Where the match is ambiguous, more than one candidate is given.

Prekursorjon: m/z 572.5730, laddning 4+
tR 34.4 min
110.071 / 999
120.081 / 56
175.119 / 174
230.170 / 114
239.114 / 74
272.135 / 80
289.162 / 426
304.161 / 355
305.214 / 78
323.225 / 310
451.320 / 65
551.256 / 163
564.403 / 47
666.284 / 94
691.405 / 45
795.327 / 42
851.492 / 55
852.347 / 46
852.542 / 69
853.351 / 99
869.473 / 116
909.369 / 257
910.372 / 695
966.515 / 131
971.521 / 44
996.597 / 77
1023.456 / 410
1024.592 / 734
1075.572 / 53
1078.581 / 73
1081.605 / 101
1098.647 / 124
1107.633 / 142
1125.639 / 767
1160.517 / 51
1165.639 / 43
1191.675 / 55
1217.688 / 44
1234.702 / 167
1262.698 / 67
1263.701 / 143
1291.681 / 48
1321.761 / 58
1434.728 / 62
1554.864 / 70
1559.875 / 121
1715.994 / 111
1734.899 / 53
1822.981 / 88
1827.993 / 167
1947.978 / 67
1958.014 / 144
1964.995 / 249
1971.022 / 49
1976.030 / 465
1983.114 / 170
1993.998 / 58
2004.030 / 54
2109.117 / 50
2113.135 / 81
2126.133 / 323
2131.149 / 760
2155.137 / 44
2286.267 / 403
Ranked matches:
* [TMTpro]-K[TMTpro]DGSPLDDK[TMTpro]DER, probability 0.90
Modifications: a TMTpro tag on the N-terminus, a TMTpro tag on K1 and a TMTpro tag on K9 | Chemical formula: C79[13C]21H166N20[15N]6O33 | Backbone bonds with an ion: 6 of 11 | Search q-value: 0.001
Peak identities: 175.12 is y1, 304.16 is y2, 305.21 is tag ion, 851.49 is y4, 852.54 is b2, 966.52 is y5, 996.60 is b4, 1291.68 is y8, 1321.76 is b7

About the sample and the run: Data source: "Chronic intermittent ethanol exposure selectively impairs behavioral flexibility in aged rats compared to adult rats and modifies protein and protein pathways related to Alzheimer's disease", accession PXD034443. The sample derives from Rattus norvegicus. Protease: trypsin. The data come from Q Exactive HF.